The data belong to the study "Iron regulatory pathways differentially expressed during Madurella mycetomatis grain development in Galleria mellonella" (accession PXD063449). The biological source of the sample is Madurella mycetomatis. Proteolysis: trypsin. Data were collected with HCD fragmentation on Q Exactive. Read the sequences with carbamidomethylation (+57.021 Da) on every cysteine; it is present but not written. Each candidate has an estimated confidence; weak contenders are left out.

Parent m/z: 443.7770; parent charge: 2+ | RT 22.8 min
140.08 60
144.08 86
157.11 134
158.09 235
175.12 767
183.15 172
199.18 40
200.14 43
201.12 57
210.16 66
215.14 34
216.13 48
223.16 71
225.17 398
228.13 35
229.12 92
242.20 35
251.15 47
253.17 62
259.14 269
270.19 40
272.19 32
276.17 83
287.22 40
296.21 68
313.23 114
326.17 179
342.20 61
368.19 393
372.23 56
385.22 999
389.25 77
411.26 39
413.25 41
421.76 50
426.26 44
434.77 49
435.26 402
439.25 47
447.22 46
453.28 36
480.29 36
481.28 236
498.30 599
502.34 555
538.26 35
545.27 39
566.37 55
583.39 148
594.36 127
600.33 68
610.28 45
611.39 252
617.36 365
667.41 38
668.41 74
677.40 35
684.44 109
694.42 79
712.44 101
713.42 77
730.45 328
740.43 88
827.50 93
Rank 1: RIDIITR (confidence 99%)
Species: Madurella mycetomatis
Order not shown by the fragments: none
Peak assignments: 175.12: y1+; 276.17: y2+; 389.25: y3+; 502.34: y4+; 617.36: y5+; 730.45: y6+; 270.19: b2+; 385.22: b3+; 498.30: b4+; 611.39: b5+; 712.44: b6+; 157.11: y1-H2O+; 158.09: y1-NH3+; 259.14: y2-NH3+; 372.23: y3-NH3+; 600.33: y5-NH3+; 713.42: y6-NH3+; 253.17: b2-NH3+; 368.19: b3-NH3+; 480.29: b4-H2O+; 481.28: b4-NH3+; 594.36: b5-NH3+; 694.42: b6-H2O+; 242.20: a2+; 583.39: a5+; 684.44: a6+; 434.77: precursor-H2O++; 435.26: precursor-NH3++; 201.12: ID-CO internal; 215.14: IT internal; 229.12: ID internal; 342.20: IDI internal